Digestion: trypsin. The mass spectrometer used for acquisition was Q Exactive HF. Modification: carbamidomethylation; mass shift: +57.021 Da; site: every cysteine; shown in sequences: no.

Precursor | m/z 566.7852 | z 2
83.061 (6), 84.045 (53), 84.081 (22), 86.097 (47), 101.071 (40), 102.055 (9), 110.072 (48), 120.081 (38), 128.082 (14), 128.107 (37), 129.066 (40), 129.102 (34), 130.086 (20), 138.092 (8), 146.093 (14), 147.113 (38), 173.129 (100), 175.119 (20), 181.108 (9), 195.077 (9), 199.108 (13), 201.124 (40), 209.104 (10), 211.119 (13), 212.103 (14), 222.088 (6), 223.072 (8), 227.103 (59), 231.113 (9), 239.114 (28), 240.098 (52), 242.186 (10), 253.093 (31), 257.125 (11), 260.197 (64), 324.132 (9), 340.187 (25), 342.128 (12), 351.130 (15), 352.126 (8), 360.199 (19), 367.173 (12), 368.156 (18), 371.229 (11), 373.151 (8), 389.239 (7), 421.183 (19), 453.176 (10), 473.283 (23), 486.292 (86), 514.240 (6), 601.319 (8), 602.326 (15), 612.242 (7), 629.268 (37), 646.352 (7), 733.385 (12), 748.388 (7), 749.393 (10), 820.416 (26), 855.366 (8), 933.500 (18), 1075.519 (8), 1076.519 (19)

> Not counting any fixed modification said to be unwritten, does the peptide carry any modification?
No, none.

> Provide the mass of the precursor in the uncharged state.
First m/z − 1.00728, then × 2: 1131.556 Da.

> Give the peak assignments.
y1+	147.113
y2+	260.197
y3+	389.239
y4+	486.292
y5+	601.319
y6+	748.388
b2+	257.125
y1-H2O+	129.102
y1-NH3+	130.086
y2-H2O+	242.186
y3-H2O+	371.229
b2-H2O+	239.114
b2-NH3+	240.098
b3-H2O+	367.173
b3-NH3+	368.156
b4-H2O+	514.240
b5-H2O+	629.268
b7-H2O+	855.366
a1+	101.071
int(PEL)	340.187
int(DPE)	342.128
imm E-H2O	84.045
imm K-NH3	84.081
imm L/I	86.097
imm E	102.055
imm F	120.081

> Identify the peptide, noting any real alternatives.
QQQFDPELK
Match confidence: firm
Apparently also in the isolation window: TVISSGLETAR (2+, m/z 567.31): y1+ 175.119, b2+ 201.124, y6+ 646.352, y7+ 733.385, y8+ 820.416, y9+ 933.500